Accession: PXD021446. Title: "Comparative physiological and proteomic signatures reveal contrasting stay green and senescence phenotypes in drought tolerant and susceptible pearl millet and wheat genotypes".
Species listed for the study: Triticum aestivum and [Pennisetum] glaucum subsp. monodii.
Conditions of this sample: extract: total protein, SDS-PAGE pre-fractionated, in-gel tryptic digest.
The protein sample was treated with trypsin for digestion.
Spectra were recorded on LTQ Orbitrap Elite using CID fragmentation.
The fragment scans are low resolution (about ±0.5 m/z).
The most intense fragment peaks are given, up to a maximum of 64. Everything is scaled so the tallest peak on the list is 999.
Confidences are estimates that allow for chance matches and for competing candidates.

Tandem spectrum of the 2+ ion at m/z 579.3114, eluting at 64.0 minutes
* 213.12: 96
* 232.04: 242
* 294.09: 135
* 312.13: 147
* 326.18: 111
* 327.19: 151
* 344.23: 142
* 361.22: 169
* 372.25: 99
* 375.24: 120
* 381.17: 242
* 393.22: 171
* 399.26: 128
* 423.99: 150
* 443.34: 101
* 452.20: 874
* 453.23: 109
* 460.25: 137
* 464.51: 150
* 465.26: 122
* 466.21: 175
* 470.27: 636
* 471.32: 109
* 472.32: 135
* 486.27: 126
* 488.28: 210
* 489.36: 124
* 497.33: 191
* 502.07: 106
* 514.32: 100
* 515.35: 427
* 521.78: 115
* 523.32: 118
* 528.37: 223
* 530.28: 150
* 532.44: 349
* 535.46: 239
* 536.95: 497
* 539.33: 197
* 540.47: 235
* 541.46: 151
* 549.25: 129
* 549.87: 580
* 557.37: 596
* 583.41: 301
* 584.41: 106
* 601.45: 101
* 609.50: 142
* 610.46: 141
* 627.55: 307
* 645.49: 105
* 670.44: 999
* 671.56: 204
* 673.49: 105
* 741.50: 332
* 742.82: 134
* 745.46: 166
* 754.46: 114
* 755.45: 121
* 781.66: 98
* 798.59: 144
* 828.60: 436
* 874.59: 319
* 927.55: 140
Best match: ETVSALPVEGR (confident)
Elemental formula: C49H84N14O18; Share of listed intensity explained: 35%; Bonds covered: 7 of 10; Measured neutral mass: 1156.608 Da; Stretches of unproven order: E1-T2, E9-R11
Identified fragments:
b2-H2O: 213.12
b3-H2O: 312.13
y3-NH3: 344.23
y3: 361.22
b4-H2O: 399.26
y4: 460.25
y9^2+: 464.51
b5-H2O: 470.27
b5-H2O 13C: 471.32
b5: 488.28
y5-H2O: 539.33
y5: 557.37
b6: 601.45
y6: 670.44
y6 13C: 671.56
y7: 741.50
y8: 828.60
y9: 927.55